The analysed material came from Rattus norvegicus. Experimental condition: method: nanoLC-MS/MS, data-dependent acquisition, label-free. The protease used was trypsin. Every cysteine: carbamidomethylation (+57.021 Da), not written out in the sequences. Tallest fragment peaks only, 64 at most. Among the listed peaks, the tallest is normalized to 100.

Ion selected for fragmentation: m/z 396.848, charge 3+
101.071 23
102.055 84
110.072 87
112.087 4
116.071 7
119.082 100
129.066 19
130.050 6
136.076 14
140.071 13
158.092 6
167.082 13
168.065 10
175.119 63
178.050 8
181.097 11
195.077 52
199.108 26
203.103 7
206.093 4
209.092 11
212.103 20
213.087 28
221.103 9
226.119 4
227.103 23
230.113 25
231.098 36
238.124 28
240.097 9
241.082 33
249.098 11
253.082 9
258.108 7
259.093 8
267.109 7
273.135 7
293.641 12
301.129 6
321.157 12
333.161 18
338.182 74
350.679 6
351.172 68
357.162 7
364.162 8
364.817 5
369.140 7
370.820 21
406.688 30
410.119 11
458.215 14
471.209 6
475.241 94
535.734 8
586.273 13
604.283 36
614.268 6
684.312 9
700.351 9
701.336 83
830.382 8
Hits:
  TQEEPQ[Deamidated]HYR (0.98)
Modifications: deamidation on Q6; Elemental formula: C50H73N15O19; Theoretical neutral mass: 1187.5207 Da; Residues whose order the peaks leave open: T1-Q2
Annotated peaks: 101.071 = imm Q; 102.055 = imm E; 110.072 = imm H; 112.087 = imm R-NH3; 136.076 = imm Y; 158.092 = y1-NH3; 175.119 = y1; 199.108 = int EP-CO; 209.092 = int EP-H2O; 212.103 = b2-H2O; 213.087 = b2-NH3; 227.103 = int EP; 230.113 = b2; 231.098 = int EE-CO; 238.124 = y3²⁺; 240.097 = int QE-H2O; 241.082 = int EE-H2O; 258.108 = int QE; 259.093 = int EE; 267.109 = int Q[Deamidated]H; 273.135 = int HY-CO; 301.129 = int HY; 321.157 = y2-NH3; 338.182 = y2; 351.172 = y5²⁺; 364.162 = int PQ[Deamidated]H; 406.688 = y6-H2O²⁺; 458.215 = y3-NH3; 471.209 = y7-H2O²⁺; 475.241 = y3; 535.734 = y8-NH3²⁺; 586.273 = y4-H2O; 604.283 = y4; 684.312 = y5-NH3; 701.336 = y5; 830.382 = y6